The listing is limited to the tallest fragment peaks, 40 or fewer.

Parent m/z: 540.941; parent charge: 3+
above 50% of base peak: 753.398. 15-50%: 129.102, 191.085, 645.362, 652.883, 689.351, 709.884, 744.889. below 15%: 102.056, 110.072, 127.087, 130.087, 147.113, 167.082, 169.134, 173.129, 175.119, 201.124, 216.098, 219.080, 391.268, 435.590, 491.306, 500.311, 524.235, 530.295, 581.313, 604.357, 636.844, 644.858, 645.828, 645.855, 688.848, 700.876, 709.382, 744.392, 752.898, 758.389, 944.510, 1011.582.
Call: no reliable match

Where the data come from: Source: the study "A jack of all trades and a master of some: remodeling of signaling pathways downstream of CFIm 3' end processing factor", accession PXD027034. The sample was sourced from Homo sapiens. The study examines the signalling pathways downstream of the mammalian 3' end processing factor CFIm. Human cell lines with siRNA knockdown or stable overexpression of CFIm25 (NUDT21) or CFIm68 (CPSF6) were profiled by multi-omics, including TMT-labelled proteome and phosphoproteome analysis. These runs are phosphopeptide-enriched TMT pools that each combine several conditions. Experimental condition: material: cultured cells (cell line). The mass spectrometer used for acquisition was Q Exactive HF.